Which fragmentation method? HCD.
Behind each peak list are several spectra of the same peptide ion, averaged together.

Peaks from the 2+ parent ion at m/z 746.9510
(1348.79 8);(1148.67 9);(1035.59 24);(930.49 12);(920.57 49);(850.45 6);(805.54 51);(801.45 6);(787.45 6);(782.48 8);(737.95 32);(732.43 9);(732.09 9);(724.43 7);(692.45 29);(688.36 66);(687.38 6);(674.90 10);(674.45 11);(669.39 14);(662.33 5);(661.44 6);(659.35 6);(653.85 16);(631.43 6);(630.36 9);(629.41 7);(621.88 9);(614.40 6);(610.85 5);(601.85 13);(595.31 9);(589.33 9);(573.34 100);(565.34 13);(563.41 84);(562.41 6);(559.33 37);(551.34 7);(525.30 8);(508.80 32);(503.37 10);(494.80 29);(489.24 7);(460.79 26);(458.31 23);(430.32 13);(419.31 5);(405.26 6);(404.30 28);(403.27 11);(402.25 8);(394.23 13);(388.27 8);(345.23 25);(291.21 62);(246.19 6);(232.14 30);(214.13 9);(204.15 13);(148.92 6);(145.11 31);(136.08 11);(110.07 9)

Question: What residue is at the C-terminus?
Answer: That is lysine (K).

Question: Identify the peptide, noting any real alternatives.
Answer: (itraq4)-SILDDIEK(itraq4)K(itraq4), probability 99%

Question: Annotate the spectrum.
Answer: intact tag 145.11, a1+ 204.15, b1+ 232.14, y1+ 291.21, b2+ 345.23, int(EK(itraq4)) 402.25, y4++ 403.27, a3+ 430.32, b3+ 458.31, y5++ 460.79, y2+ 563.41, b4+ 573.34, b8++ 601.85, int(DIEK(itraq4)) 630.36, y3-H2O+ 674.45, b5+ 688.36, y3+ 692.45, p-H2O++ 737.95, b6+ 801.45, y4+ 805.54, y5+ 920.57, b7+ 930.49, y6+ 1035.59, y7+ 1148.67

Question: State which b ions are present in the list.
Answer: b1, b2, b3, b4, b5, b6, b7 and b8.

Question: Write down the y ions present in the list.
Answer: y1, y2, y3, y4, y5, y6 and y7.

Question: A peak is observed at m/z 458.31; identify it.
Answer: At m/z 458.31 the ion is b3+, which denotes the first 3 residues (SIL), charge 1+.